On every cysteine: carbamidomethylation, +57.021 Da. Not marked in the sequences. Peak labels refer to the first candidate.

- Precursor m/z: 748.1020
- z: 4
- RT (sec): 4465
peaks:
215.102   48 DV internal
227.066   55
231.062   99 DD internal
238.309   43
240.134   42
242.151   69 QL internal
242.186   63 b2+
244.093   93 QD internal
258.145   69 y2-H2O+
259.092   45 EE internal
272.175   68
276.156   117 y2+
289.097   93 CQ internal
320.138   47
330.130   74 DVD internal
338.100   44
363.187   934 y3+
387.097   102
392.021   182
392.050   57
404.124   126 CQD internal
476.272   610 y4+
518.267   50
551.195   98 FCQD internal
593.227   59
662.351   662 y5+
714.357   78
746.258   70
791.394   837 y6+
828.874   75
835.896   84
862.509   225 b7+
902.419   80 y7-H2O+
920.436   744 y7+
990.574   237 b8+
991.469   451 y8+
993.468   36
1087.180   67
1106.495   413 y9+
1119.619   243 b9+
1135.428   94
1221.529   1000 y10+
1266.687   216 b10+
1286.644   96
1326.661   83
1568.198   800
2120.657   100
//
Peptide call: LKEQLHLQEFCQDVDDAEEWLSEK (0.99)
PTMs: only the fixed ones | Molecular formula: C130H197N33O46S | Intensity explained: 77% | Bond coverage: 14 of 23 | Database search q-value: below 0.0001 | Protein match: Spectrin beta chain (A0A3Q0KNV9) | Position in protein: 1276-1299 | Protein's organism: Schistosoma mansoni | Measured neutral mass: 2988.379 Da | Order not fixed by the main ion series: L1-K2, E3-L7, C11-V14, E23-K24

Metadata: The sample under study is from Schistosoma mansoni. Experimental condition: material: esophageal fragment; time: adult, 45 days after mouse infection. Digested with trypsin.